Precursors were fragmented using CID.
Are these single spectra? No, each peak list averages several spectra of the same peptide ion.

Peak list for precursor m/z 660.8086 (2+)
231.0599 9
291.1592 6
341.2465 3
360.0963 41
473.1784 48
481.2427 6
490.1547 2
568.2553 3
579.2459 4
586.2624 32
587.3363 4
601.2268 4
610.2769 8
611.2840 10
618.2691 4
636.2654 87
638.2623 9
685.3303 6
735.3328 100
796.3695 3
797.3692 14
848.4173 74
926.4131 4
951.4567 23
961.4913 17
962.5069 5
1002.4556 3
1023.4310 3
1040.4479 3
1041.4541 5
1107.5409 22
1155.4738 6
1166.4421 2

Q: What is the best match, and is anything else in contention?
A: DDEIIVGC[Carbamidomethyl]QSGK
Confidence: 99%
Lower-ranked matches: none found

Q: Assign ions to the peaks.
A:
- y3, 291.1592
- y5, 579.2459
- y6, 636.2654
- y7, 735.3328
- y8, 848.4173
- y9, 961.4913
- y9(2+), 481.2427
- b2, 231.0599
- b3, 360.0963
- b4, 473.1784
- b5, 586.2624
- b6, 685.3303
- b5-18, 568.2553
- y9 iso1, 962.5069

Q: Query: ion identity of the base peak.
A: Assignment for m/z 735.3328: y7, i.e. the last 7 residues (VGCQSGK), charge 1+.

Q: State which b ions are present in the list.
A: b2, b3, b4, b5 and b6.